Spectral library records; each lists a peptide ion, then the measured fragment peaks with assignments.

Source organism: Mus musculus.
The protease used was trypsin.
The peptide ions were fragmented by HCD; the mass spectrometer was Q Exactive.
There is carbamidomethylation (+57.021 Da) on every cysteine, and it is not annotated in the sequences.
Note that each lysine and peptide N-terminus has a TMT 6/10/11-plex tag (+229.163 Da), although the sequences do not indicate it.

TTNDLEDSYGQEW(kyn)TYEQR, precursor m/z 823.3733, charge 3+
101.071;5.04 [Q immonium]
102.055;8.83 [E immonium]
115.087;5.48
116.071;4.45
119.049;8.59
120.045;3.45
136.076;99.95 [Y immonium]
146.060;11.82
158.092;8.29 [y1-NH3+]
159.113;3.55
169.061;7.24
169.097;8.34
174.055;8.73
175.119;24.55 [y1+]
186.088;10.14 [int(GQ)]
187.108;3.83
191.082;3.60
198.087;4.88 [int(TN-H2O)]
199.072;5.99
216.098;3.85 [int(TN)]
221.092;4.10 [int(YG)]
223.108;10.28
227.066;11.25 [int(ED-H2O)]
230.170;14.14 [intact tag]
237.124;3.62
240.098;6.34 [int(QE-H2O)]
241.082;5.60
245.077;3.66 [int(ED)]
258.108;5.08 [int(QE)]
280.165;8.91
286.151;8.51 [y2-NH3+]
296.088;5.72
298.104;4.86
303.178;32.74 [y2+]
314.099;5.88
320.124;3.50 [int(EW(kyn))]
331.170;6.24
331.217;9.06 [b1+]
345.197;4.27
359.240;13.24
376.276;4.00
377.181;14.70
432.221;12.10 [y3+]
432.265;6.08 [b2+]
448.257;7.16
474.267;8.83
476.251;7.35
546.307;12.35 [b3+]
595.283;16.47 [y4+]
644.312;4.27 [b4-NH3+]
661.335;100.00 [b4+]
687.386;4.83
696.331;14.42 [y5+]
774.419;24.96 [b5+]
778.399;21.51
869.384;4.66 [y6-NH3+]
886.405;12.52 [y6+]
903.462;11.10 [b6+]
1015.441;7.08 [y7+]
1018.489;12.28 [b7+]
1087.511;8.06 [b8-H2O+]
1105.518;4.36 [b8+]
1197.557;5.35
1200.529;4.78 [y9+]
Confidence: 90%